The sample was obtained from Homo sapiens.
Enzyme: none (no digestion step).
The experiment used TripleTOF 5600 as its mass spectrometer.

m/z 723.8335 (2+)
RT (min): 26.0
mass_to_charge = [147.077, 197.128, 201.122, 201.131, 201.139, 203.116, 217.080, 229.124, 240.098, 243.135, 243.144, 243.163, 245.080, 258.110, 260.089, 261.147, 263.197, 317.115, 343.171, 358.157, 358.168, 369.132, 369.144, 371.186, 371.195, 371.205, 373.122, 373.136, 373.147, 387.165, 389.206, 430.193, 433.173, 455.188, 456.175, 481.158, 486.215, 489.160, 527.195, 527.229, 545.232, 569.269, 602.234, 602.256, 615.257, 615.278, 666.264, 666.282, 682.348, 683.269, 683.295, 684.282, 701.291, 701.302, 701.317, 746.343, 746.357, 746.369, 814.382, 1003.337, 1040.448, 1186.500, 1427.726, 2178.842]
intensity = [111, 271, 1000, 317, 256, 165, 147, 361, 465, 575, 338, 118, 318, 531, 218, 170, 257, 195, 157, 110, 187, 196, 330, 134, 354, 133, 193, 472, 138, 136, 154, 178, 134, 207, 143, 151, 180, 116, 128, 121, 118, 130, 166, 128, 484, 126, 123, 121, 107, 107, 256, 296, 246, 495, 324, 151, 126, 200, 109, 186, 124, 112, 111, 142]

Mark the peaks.
201.122 a2+
243.135 y2-H2O+
260.089 int(SDG)
261.147 y2+
371.195 y3-H2O+
373.136 int(DEQ)
389.206 y3+
430.193 b4+
602.234 b6+
615.257 y5-H2O+
683.295 b7-H2O+
684.282 b7-NH3+
701.317 b7+
746.357 y6+
814.382 b8+
1040.448 b10-H2O+
1186.500 b11+

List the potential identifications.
{"DINSDGVLDEQEL": "firm"}

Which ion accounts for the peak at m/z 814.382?
The peak at m/z 814.382 is assigned to b8+, which represents the first 8 residues (DINSDGVL), charge 1+.

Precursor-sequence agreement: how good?
The computed m/z is 723.8334; the error is therefore +0.2 ppm.

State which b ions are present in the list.
b4, b6, b7, b8 and b11.

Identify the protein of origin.
Nucleobindin-1 (NUCB1, Q02818), residues 253 to 265.